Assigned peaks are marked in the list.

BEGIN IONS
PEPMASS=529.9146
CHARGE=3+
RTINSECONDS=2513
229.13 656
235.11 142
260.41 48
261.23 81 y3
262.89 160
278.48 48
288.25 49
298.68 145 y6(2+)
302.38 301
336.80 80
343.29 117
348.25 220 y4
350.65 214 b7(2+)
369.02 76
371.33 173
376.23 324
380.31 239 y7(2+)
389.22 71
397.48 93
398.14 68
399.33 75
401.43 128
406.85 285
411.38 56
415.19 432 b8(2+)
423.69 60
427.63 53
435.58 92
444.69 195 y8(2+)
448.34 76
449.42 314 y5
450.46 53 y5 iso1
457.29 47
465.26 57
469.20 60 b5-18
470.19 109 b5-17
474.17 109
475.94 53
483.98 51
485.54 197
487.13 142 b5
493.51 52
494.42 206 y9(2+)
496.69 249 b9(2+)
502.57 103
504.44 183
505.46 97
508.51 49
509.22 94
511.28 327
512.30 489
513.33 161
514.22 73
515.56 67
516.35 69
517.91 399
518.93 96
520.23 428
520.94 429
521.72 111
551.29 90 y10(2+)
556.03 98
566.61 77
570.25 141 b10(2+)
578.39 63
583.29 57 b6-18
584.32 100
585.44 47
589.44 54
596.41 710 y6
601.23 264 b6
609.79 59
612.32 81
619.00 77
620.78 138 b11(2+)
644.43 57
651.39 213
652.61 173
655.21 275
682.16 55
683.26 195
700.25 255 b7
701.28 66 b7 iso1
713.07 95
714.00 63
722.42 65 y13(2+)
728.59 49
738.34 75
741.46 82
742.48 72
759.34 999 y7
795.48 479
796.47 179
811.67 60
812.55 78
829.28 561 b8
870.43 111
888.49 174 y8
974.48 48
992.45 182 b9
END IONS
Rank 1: SGN(deam)NLNVEYFTSGGK
Certainty: low
Lower-ranked matches: SGNN(deam)LNVEYFTSGGK [low]
Localization is not certain.
Neutral mass: 1586.722 Da

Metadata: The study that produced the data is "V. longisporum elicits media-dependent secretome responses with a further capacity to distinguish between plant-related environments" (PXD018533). The sample under study is from Verticillium longisporum. Sample conditions: strain: Vl43; material: culture supernatant (exoproteome); medium: simulated xylem medium; time: 4 days in test medium after 4 days pre-culture. Enzyme used for proteolysis: trypsin. Mass spectrometer LTQ Orbitrap Velos, fragmentation CID. The fragment scans are low resolution (about ±0.5 m/z).